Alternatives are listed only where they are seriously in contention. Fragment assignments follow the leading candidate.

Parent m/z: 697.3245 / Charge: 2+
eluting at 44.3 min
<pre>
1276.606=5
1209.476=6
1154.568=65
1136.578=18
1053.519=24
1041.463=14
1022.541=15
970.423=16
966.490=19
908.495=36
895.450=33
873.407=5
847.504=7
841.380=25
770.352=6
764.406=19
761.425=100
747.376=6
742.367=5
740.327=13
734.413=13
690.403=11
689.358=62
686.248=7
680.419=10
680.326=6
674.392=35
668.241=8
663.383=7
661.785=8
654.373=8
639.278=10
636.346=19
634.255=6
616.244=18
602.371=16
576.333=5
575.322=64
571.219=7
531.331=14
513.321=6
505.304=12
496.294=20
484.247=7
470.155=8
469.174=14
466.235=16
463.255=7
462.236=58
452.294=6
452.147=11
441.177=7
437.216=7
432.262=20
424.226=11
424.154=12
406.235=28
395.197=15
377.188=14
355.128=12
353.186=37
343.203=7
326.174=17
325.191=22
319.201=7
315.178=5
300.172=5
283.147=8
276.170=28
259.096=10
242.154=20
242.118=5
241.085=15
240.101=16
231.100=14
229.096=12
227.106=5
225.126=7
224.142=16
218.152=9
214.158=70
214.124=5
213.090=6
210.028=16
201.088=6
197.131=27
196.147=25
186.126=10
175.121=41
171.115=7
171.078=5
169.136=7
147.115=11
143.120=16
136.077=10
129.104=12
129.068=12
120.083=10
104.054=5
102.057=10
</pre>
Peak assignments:
| m/z | ion |
|---|---|
| 102.057 | immonium E |
| 120.083 | immonium F |
| 175.121 | y1 |
| 240.101 | b2 |
| 325.191 | a3 |
| 353.186 | b3 |
| 424.226 | b4 |
| 437.216 | y3 |
| 639.278 | y5 |
| 740.327 | y6 |
| 841.380 | y7 |
| 970.423 | y8 |
| 1041.463 | y9 |
Proposed peptide: (pyro)-QQIAETTSDFDR 90%
Chemical formula: C58H88N16O24 | Calculated monoisotopic mass: 1392.6157 Da | Error: +13.4 ppm | Share of listed intensity explained: 14% | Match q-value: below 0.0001 | Residues whose order the peaks leave open: Q1-Q2, S8-D9, F10-D11

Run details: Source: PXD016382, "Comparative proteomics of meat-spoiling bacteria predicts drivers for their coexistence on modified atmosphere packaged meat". The sample: material: bacterial cells; medium: meat simulation medium; time: exponential growth phase. Protein cleavage by trypsin. Spectra were acquired by HCD fragmentation; the instrument was Q Exactive HF-X.